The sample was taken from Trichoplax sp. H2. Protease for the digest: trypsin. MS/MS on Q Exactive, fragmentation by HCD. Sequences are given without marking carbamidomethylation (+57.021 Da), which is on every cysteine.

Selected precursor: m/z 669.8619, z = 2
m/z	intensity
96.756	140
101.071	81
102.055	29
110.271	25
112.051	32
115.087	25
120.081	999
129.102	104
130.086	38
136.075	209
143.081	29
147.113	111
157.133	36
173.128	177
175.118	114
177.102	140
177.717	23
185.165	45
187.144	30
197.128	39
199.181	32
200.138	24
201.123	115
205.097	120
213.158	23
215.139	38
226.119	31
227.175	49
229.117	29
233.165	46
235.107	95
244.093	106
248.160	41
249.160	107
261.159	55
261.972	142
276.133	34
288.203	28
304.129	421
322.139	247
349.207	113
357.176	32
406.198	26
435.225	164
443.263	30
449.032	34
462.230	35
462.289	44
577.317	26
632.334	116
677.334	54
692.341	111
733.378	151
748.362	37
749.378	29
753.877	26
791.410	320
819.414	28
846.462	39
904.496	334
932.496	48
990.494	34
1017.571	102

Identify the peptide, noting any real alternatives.
SSFLIVDDITTK - 0.99

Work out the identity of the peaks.
m/z 120.081: imm(F)
m/z 129.102: y1-H2O+
m/z 130.086: y1-NH3+
m/z 147.113: y1+
m/z 185.165: int IV-CO
m/z 187.144: int IT-CO
m/z 197.128: int IT-H2O
m/z 199.181: int LI-CO
m/z 201.123: int DI-CO
m/z 213.158: int IV
m/z 215.139: int IT
m/z 227.175: int LI
m/z 229.117: int DI
m/z 233.165: int FL-CO
m/z 235.107: int SF
m/z 248.160: y2+
m/z 261.159: int FL
m/z 304.129: b3-H2O+
m/z 322.139: b3+
m/z 349.207: y3+
m/z 435.225: b4+
m/z 462.289: y4+
m/z 577.317: y5+
m/z 692.341: y6+
m/z 791.410: y7+
m/z 904.496: y8+
m/z 1017.571: y9+